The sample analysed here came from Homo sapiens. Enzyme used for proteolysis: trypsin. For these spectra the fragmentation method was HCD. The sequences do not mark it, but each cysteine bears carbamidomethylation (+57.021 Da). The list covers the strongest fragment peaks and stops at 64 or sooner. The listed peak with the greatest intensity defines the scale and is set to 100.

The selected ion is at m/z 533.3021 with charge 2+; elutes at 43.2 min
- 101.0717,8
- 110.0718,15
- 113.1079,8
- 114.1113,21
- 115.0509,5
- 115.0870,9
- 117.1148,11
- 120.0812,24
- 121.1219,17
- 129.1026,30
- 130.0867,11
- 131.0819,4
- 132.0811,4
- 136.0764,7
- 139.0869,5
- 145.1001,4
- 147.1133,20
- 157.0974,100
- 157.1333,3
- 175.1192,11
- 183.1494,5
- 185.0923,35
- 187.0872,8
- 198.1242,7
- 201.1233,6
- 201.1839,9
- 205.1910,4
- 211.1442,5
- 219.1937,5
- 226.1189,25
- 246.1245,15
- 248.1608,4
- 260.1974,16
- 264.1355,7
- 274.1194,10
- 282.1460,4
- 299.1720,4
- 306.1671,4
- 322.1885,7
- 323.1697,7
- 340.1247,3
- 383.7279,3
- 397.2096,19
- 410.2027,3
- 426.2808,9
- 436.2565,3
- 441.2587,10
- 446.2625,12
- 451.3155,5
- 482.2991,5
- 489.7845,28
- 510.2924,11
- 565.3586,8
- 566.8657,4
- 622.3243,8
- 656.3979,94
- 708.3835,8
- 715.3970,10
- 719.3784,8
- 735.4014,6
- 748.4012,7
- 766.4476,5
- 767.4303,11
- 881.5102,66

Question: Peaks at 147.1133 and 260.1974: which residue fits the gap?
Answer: It works out to 113.0841, which fits leucine or isoleucine (L/I) (residue mass 113.0841).

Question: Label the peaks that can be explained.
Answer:
  147.1133 y1
  260.1974 y2
  446.2625 y4
  656.3979 y6
  881.5102 y8
  441.2587 y8^2+
  489.7845 y9^2+
  185.0923 b2
  282.1460 b3
  410.2027 b4
  129.1026 y1-18
  130.0867 y1-17
  766.4476 y7-18
  767.4303 y7-17
  383.7279 y7-18^2+
  264.1355 b3-18
  157.0974 a2
  183.1494 internal PL-28
  198.1242 internal PQ-28
  211.1442 internal PL
  226.1189 internal PQ
  323.1697 internal PPQ
  397.2096 internal PLGE
  436.2565 internal PQPL
  510.2924 internal PLGEL
  622.3243 internal PQPLGE
  101.0717 imm Q

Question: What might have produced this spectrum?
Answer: SPPQPLGELK
Probability correct: 0.99